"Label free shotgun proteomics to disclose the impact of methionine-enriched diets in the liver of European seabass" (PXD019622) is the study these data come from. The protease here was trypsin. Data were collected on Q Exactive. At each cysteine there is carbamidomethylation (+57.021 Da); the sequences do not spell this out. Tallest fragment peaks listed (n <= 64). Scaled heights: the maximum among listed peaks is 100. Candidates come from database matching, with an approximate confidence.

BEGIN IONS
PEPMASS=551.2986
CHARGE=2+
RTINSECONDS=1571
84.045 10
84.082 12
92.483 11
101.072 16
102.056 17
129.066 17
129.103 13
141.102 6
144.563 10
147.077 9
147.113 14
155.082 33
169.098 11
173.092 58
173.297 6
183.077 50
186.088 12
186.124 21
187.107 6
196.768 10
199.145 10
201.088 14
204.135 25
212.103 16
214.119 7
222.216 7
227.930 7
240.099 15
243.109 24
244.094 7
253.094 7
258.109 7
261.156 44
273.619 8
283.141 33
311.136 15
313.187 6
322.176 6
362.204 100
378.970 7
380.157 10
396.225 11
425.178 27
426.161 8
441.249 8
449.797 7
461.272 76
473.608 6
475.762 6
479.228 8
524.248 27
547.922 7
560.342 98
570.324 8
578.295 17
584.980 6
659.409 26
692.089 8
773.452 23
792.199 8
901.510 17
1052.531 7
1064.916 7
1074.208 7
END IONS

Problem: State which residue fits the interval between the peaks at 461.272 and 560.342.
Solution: The spacing of 99.070 matches valine (V), whose residue mass is 99.068.

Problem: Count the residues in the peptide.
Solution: Length: 12 residues.

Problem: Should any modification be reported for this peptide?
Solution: The answer is no.

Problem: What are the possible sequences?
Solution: EAGANVVVTGGK
Certainty: almost certain
Other candidates: none close

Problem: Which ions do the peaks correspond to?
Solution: 147.113 (y1 +K), 204.135 (y2 +G), 261.156 (y3 +G), 362.204 (y4 +T), 461.272 (y5 +V), 560.342 (y6 +V), 659.409 (y7 +V), 773.452 (y8 +N), 901.510 (y10 +GA), 201.088 (b2 +EA), 258.109 (b3 +G), 129.103 (y1-18), 186.124 (y2-18), 187.107 (y2-17), 183.077 (b2-18), 240.099 (b3-18), 311.136 (b4-18), 425.178 (b5-18), 426.161 (b5-17), 524.248 (b6-18), 102.056 (a1), 173.092 (a2), 101.072 (AG-28 internal), 129.066 (AG internal), 186.088 (AN internal), 199.145 (VV internal), 214.119 (NV internal), 243.109 (GAN internal), 313.187 (NVV internal), 84.045 (imm(E-18)), 84.082 (imm(K-17))

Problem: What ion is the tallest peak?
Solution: You are looking at y4 at m/z 362.204, which corresponds to the last 4 residues (TGGK), charge 1+.

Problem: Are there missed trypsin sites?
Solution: The peptide contains none.